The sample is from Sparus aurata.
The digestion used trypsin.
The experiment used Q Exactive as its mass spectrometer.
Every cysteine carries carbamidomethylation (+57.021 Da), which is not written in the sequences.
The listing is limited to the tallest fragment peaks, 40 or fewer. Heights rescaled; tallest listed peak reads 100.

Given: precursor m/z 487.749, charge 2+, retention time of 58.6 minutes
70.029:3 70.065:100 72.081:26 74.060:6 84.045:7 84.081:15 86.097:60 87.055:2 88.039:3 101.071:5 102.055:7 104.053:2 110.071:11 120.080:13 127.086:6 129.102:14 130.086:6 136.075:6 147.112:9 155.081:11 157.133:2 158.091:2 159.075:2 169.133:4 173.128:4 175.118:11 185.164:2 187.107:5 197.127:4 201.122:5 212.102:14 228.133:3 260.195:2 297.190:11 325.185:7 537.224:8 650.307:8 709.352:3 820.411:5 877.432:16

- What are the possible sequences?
  PGGLICMAR
Match probability: 99%
Other candidates: n/a

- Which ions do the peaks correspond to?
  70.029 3 ?
70.065 100 P immonium
72.081 26 ?
74.060 6 ?
84.045 7 ?
84.081 15 ?
86.097 60 L/I immonium
87.055 2 ?
88.039 3 ?
101.071 5 ?
102.055 7 ?
104.053 2 M immonium
110.071 11 ?
120.080 13 ?
127.086 6 a2
129.102 14 ?
130.086 6 ?
136.075 6 ?
147.112 9 ?
155.081 11 b2
157.133 2 ?
158.091 2 y1-17
159.075 2 ?
169.133 4 ?
173.128 4 ?
175.118 11 y1
185.164 2 ?
187.107 5 ?
197.127 4 ?
201.122 5 ?
212.102 14 b3
228.133 3 internal GGL
260.195 2 ?
297.190 11 a4
325.185 7 b4
537.224 8 y4
650.307 8 y5
709.352 3 ?
820.411 5 y7
877.432 16 y8

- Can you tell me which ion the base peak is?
  m/z 70.065, ion P immonium, the immonium ion of proline.

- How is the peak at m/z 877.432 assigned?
  The peak at m/z 877.432 is the ion y8, which here means the last 8 residues (GGLICMAR), charge 1+.

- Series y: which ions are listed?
  y1, y4, y5, y7 and y8.